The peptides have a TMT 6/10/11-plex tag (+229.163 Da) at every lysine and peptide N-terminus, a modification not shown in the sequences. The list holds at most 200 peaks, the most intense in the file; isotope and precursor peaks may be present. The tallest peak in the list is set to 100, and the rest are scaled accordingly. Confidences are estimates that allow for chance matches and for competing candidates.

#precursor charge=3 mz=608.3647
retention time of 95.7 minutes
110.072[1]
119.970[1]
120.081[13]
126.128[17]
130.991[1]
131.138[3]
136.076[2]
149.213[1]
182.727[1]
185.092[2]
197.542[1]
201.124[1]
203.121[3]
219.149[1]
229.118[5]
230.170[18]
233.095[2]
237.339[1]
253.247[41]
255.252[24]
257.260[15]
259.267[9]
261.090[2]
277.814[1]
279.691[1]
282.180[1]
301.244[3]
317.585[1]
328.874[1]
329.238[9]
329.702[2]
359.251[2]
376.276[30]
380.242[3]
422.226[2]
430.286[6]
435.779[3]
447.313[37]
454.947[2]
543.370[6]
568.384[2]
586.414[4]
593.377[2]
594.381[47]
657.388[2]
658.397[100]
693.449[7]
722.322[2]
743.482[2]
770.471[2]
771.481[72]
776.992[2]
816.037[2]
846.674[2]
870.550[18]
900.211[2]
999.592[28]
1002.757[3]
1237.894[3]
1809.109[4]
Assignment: VTIDLVEMVFAK [65%]; VTLDLVEMVFAK [35%]
Measured neutral mass: 1822.072 Da
Assigned peaks for the leading candidate:
376.276: y1
447.313: y2
594.381: y3
693.449: y4
329.238: b1
430.286: b2
543.370: b3
658.397: b4
771.481: b5
870.550: b6
999.592: b7
359.251: y1-17
301.244: a1
743.482: a5
201.124: int(ID-28)
229.118: int(ID)
233.095: int(EM-28)
261.090: int(EM)
120.081: imm. F
230.170: tag ion
126.128: reporter
131.138: reporter

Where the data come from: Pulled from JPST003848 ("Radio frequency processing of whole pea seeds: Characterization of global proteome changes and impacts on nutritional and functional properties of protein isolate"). Sample: Lathyrus oleraceus subsp. oleraceus. The sample: material: seed protein isolate. Digestion was done with trypsin. Instrument = Q Exactive.